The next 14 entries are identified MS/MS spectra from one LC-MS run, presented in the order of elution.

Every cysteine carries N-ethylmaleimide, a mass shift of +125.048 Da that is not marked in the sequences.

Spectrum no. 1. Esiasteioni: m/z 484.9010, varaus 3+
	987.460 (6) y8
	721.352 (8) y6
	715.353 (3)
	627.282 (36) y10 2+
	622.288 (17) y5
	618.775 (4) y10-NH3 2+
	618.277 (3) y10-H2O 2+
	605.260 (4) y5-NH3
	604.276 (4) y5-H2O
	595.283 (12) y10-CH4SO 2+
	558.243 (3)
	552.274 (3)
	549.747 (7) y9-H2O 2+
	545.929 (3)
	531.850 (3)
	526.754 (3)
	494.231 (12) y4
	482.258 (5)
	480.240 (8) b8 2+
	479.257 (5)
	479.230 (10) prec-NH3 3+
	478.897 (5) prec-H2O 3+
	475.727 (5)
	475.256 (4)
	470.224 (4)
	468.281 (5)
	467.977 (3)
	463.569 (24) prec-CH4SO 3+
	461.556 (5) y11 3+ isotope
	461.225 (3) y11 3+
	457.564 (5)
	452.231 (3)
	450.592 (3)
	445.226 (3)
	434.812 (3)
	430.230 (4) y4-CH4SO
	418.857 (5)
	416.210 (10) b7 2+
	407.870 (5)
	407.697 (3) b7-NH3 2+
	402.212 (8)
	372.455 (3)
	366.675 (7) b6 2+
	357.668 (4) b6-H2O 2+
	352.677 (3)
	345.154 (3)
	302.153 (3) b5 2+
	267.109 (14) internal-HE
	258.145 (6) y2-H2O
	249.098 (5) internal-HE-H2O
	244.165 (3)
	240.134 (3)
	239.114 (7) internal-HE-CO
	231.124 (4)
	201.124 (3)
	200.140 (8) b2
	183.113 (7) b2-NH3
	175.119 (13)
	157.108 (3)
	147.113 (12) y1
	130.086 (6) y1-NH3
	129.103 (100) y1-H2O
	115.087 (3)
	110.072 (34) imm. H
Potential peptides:
1) AKHEHEVQAM[Oxidation]EK (99%)

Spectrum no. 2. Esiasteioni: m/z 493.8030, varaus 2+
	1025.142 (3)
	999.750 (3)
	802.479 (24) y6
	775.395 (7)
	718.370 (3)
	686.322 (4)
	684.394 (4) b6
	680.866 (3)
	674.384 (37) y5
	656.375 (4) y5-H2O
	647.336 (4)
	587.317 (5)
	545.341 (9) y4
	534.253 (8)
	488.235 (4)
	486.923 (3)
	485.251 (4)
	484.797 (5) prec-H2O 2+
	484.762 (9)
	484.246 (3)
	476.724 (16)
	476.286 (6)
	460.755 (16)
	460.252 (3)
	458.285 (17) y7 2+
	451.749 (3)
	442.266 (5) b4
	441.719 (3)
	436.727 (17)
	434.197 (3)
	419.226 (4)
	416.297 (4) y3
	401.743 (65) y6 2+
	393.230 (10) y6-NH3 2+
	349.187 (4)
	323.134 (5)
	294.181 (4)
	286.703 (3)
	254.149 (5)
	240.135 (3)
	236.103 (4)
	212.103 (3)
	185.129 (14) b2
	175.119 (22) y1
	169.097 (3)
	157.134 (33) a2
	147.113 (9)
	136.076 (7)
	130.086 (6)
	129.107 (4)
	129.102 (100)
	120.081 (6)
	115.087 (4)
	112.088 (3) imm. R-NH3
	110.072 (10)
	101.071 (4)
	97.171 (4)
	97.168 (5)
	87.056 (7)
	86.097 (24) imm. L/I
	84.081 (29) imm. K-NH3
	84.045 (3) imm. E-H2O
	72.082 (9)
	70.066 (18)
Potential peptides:
1) ALKEELKR (99%)

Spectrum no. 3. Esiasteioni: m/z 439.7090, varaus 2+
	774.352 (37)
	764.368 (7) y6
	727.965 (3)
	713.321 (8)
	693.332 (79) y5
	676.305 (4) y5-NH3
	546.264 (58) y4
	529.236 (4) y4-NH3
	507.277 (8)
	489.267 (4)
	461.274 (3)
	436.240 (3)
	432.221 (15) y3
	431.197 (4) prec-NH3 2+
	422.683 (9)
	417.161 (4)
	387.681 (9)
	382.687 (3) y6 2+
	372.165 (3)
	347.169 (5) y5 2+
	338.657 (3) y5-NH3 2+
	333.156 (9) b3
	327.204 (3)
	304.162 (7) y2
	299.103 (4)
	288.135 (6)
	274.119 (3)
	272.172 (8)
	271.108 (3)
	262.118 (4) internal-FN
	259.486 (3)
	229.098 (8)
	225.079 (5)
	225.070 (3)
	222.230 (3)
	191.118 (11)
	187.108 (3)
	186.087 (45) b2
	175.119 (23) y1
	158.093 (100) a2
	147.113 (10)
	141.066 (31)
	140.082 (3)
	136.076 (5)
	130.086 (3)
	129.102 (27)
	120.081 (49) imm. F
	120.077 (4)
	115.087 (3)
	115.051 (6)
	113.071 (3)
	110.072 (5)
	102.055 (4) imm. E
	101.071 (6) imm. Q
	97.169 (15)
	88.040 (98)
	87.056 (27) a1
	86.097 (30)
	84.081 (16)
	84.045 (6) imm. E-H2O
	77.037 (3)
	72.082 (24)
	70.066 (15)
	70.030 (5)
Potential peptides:
1) NAFNQER (99%)

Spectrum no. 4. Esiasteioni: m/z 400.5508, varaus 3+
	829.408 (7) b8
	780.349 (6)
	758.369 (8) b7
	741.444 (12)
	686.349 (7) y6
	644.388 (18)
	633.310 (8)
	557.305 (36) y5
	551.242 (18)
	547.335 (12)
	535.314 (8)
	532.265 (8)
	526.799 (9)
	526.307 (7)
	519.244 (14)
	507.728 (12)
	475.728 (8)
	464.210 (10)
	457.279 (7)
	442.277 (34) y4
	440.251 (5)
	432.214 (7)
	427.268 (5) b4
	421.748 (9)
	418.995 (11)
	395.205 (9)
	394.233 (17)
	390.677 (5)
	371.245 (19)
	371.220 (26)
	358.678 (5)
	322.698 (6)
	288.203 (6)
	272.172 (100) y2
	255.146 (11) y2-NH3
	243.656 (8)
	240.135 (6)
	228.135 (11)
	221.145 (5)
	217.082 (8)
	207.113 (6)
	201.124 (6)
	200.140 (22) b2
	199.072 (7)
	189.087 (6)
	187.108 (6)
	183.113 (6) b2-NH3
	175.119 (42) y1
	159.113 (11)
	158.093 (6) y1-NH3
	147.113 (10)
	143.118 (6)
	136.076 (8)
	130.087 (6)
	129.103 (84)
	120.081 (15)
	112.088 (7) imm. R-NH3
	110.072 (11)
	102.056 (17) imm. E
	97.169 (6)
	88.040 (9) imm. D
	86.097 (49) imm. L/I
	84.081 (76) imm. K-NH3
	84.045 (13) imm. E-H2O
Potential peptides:
1) AKNLSEDAVPR (98%)
Probably co-isolated: KQVTPPFKPR/3 at m/z 399.91, with b4 457.279, y4 547.335, y5 644.388, y6 741.444

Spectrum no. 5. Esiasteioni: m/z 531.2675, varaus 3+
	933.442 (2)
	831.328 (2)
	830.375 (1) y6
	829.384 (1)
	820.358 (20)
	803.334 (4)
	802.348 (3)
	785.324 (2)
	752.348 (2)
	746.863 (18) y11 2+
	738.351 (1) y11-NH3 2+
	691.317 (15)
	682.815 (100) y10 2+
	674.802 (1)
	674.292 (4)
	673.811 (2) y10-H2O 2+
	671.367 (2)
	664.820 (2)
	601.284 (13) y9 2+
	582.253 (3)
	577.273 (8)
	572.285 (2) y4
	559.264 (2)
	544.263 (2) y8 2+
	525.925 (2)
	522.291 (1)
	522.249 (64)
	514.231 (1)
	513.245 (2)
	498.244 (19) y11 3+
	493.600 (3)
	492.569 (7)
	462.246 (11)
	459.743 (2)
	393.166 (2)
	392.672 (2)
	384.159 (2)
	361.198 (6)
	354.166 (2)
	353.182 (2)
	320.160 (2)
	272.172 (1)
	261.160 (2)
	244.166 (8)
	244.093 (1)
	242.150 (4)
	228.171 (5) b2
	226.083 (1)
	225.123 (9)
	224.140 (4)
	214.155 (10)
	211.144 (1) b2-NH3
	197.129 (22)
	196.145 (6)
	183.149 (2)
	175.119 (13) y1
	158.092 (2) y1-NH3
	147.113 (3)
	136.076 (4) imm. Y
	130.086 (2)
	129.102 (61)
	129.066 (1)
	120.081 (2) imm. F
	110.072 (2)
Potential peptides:
1) VKYNTREEYSFR (99%)
Probably co-isolated: QLENDTWR/2 at m/z 531.25, with b2 242.150, y2 361.198, y3 462.246, y4 577.273, y5 691.317, y6 820.358, y7 933.442

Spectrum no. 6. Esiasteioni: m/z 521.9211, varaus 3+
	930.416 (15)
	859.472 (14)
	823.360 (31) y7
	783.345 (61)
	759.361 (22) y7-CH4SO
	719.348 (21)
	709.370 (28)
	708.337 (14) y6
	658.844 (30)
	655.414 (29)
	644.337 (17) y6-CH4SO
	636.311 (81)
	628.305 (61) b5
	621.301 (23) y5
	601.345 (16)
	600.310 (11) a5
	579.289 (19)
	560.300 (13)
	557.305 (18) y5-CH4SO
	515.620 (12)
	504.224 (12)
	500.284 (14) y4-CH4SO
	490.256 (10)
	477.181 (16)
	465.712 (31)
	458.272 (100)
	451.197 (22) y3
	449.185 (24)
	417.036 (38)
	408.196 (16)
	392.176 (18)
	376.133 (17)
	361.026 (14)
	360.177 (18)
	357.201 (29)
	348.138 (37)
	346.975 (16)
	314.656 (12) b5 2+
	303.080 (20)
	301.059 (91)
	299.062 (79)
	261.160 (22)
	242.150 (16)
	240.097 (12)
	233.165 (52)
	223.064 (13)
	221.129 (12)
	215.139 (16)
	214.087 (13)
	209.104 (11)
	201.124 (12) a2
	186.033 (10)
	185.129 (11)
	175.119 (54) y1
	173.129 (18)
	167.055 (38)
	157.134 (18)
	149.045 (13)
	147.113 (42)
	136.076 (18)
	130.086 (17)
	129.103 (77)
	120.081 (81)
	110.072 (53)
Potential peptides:
1) LDRNEIDSGLM[Oxidation]ER (90%)
Probably co-isolated: IFM[Oxidation]GPYSGR/2 at m/z 522.25, with b2 261.160, b3 408.196, y5 579.289, y6 636.311, y7 783.345, y8 930.416

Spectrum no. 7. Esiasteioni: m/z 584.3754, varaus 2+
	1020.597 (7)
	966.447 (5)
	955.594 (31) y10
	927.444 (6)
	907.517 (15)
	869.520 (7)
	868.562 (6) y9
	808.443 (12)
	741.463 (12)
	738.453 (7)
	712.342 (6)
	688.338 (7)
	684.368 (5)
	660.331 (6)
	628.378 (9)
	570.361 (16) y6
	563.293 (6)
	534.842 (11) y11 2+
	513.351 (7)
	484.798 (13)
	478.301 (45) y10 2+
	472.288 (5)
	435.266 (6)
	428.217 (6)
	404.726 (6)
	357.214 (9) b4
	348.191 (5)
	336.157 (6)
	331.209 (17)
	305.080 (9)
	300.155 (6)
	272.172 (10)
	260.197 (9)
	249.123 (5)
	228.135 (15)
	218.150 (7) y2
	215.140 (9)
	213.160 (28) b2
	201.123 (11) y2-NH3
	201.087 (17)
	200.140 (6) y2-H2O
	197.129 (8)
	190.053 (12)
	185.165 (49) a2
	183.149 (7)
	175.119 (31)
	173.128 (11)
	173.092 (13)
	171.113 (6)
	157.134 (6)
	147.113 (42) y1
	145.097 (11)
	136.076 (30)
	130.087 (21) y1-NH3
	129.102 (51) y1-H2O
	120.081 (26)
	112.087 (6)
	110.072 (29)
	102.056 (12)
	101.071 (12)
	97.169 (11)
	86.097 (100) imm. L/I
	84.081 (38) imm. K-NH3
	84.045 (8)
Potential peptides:
1) VISGIKPAALAK (99%)

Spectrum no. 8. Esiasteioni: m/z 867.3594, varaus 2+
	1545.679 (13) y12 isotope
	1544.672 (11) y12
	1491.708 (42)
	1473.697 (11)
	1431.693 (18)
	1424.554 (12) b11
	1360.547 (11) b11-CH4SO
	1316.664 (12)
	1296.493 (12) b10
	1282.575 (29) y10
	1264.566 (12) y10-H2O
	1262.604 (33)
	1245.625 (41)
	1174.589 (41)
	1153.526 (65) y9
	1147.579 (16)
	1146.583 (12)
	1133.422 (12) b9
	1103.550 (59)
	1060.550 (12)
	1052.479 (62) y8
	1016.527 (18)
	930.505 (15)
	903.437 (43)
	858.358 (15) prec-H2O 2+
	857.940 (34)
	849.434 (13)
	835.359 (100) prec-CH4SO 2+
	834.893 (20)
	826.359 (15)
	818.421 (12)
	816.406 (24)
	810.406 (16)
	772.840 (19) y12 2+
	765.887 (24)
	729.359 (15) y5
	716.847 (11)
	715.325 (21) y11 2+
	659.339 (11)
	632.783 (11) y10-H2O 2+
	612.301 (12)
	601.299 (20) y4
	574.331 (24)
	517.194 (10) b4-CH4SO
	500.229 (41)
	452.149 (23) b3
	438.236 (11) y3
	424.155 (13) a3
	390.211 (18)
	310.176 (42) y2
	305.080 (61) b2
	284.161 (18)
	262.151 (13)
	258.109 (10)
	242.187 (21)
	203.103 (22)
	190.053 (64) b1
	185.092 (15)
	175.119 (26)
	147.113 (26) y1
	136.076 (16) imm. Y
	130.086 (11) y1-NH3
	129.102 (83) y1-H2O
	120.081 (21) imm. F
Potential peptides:
1) [Acetyl]-M[Oxidation]DFETGEHQYQYK (99%)

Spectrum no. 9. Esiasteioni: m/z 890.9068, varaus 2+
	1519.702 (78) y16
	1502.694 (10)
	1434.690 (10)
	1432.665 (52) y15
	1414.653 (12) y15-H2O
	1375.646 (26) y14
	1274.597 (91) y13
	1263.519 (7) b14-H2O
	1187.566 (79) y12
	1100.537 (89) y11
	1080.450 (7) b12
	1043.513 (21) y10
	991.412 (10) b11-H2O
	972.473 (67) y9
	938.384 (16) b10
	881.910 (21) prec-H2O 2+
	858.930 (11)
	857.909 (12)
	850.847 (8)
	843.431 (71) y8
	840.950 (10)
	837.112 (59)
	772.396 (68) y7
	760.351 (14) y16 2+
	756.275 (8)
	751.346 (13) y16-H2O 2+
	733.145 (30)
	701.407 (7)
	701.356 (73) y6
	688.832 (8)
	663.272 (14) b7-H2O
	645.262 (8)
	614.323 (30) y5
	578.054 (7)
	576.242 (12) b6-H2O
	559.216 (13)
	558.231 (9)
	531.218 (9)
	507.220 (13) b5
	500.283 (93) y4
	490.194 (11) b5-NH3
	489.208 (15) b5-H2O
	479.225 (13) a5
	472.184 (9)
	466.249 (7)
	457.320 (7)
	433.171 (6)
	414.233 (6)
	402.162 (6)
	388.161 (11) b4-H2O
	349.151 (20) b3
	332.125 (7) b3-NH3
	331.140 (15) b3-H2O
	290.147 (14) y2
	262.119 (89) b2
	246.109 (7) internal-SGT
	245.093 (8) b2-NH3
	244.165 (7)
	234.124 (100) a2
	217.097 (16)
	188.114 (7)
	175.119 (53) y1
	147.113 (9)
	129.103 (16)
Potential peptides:
1) NFSGTSSGAEAASNPLDR (99%)

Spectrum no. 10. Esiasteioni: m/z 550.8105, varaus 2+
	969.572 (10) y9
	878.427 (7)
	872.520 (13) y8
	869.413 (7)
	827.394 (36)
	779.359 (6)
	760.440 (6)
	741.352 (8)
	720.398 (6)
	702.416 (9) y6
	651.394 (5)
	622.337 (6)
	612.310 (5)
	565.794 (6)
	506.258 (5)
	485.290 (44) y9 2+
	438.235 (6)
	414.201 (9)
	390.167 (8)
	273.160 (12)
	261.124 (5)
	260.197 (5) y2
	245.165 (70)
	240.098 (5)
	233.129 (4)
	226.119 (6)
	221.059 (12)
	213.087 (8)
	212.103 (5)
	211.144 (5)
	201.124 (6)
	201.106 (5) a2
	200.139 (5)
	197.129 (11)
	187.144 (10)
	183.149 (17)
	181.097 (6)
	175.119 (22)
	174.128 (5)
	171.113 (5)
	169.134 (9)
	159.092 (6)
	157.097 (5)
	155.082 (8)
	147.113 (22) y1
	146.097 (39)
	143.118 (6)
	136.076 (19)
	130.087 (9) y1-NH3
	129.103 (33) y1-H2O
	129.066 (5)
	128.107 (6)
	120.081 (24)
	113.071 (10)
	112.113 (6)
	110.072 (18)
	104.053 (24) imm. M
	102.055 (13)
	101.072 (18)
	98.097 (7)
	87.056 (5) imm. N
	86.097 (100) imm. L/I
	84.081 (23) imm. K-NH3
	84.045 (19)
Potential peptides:
1) MPGLTNLNLK (99%)

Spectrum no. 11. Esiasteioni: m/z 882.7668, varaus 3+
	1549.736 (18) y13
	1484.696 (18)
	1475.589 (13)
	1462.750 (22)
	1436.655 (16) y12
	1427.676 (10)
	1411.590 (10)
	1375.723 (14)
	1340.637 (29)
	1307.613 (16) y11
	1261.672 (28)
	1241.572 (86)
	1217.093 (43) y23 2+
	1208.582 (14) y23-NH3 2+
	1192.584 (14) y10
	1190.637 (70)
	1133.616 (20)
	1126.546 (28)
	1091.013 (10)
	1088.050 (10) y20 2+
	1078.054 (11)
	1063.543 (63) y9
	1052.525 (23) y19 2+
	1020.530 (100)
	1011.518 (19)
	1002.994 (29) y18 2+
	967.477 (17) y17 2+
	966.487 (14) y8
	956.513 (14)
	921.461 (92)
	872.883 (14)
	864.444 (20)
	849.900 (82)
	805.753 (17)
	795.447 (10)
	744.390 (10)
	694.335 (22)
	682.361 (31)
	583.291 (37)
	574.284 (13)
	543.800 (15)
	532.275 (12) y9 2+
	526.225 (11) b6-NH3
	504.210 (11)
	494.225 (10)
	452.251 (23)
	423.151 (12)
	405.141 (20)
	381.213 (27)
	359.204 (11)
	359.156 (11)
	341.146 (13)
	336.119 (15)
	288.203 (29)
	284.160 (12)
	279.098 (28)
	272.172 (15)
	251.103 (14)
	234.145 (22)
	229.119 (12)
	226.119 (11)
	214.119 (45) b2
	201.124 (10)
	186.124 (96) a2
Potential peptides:
1) NVGNSAVAAALELEDEPPHDELVEK (90%)

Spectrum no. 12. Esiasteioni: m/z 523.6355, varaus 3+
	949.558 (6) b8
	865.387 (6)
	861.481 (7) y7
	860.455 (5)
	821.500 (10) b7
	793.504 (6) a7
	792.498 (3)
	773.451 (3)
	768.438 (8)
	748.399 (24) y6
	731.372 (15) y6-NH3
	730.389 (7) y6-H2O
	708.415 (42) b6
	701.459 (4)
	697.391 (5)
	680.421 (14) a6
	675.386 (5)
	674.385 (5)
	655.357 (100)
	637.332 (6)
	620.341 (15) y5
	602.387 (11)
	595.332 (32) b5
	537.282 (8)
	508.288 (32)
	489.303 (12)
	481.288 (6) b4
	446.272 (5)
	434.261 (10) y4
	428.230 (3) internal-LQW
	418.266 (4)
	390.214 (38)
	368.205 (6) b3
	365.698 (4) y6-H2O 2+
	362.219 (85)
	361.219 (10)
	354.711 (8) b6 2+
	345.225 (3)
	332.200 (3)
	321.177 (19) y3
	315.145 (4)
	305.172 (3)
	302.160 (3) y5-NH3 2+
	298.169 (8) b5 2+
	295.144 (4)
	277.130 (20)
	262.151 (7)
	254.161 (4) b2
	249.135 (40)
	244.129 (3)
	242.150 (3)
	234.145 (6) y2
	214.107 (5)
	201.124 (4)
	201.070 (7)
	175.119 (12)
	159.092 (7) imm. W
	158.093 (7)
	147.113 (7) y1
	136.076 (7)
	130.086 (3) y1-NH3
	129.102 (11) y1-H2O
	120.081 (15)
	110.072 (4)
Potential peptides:
1) RPNLNLLQWISSK (99%)

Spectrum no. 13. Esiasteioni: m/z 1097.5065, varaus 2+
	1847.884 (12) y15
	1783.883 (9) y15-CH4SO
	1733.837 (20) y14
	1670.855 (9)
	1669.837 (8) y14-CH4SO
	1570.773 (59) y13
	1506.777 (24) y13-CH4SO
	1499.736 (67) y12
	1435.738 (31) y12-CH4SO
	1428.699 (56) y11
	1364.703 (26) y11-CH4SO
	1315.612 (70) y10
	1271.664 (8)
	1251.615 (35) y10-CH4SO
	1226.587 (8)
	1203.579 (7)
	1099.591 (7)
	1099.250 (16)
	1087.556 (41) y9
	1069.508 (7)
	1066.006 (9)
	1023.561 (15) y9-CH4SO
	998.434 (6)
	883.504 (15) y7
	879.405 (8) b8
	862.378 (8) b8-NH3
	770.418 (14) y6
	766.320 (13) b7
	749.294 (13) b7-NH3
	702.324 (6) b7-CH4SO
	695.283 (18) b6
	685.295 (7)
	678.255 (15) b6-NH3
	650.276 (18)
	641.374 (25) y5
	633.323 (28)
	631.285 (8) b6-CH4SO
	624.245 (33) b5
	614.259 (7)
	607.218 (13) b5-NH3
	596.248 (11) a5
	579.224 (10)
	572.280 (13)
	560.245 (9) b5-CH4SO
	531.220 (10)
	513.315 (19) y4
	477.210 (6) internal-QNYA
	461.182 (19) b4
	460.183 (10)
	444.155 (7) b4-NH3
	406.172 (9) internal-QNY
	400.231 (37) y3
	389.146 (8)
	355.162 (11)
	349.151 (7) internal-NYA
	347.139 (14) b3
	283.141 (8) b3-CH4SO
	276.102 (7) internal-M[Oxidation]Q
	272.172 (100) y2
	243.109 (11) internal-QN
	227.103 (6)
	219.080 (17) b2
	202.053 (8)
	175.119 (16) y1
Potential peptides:
1) AM[Oxidation]QNYAALCGM[Oxidation]LEQLQPR (99%)

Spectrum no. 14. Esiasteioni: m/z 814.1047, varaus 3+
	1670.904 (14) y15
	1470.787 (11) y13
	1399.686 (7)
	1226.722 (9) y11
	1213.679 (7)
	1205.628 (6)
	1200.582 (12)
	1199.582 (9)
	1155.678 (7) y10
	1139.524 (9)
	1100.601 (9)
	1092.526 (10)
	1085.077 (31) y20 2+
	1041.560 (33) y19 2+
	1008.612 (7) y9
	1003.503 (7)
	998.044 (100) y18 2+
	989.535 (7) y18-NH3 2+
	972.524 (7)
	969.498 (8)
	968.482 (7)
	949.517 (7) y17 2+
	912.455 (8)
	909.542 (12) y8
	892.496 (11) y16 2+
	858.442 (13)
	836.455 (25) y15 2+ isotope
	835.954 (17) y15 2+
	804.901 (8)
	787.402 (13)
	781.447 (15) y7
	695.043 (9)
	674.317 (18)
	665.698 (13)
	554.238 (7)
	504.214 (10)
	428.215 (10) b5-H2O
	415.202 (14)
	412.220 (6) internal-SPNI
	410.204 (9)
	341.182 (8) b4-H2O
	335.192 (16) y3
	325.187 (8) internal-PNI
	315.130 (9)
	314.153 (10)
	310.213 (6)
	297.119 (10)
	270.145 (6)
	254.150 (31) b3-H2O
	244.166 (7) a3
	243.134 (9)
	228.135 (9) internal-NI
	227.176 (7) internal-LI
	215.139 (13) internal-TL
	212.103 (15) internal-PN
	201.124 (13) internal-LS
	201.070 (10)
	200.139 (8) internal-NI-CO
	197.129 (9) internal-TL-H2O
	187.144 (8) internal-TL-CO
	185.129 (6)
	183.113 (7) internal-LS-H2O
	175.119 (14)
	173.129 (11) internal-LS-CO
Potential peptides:
1) GTLSSPNISLDEAFVKGYLISTK (99%)

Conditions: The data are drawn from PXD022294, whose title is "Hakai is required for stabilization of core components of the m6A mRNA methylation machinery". The analysed material came from Drosophila melanogaster. Peptides were generated by digestion with trypsin. The peptide ions were fragmented by HCD; the mass spectrometer was Q Exactive Plus.